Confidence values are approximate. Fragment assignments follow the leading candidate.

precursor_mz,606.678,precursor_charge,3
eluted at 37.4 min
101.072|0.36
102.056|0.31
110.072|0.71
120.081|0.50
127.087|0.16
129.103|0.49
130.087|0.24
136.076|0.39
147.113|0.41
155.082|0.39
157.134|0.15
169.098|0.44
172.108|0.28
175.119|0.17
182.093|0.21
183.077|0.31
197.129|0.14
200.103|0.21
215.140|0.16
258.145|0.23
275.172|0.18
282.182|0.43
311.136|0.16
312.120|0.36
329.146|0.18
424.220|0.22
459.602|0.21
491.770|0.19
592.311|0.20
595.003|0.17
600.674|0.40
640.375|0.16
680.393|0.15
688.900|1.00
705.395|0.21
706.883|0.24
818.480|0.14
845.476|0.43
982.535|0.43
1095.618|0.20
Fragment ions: y1 at 147.113, y2 at 275.172, y7 at 845.476, y8 at 982.535, y8²⁺ at 491.770, y9 at 1095.618, y11²⁺ at 640.375, y12²⁺ at 688.900, b2 at 200.103, b3 at 329.146, y1-H2O at 129.103, y1-NH3 at 130.087, y2-NH3 at 258.145, y12-NH3²⁺ at 680.393, b2-H2O at 182.093, b2-NH3 at 183.077, b3-H2O at 311.136, b3-NH3 at 312.120, b4-H2O at 424.220, b6-H2O at 592.311, b7-H2O at 705.395, b8-H2O at 818.480, b13-H2O²⁺ at 706.883, a1 at 101.072, a2 at 172.108, prec-H2O³⁺ at 600.674, internal PA at 169.098, internal LPA at 282.182, imm. E at 102.056, imm. H at 110.072
Top candidate: QAELPAILHTELNLQK - 99%
PTMs: none
Chemical formula: C81H136N22O25
Calculated monoisotopic mass: 1817.0047 Da
Explained intensity: 79%
From protein: Angiotensinogen (AGT, P01019)
Measured neutral mass: 1817.012 Da
Residues whose order the peaks leave open: Q1-A2, A6-I7, T10-L14

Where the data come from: Sample from Homo sapiens. Experimental condition: material: blood plasma. Precursors were fragmented using HCD.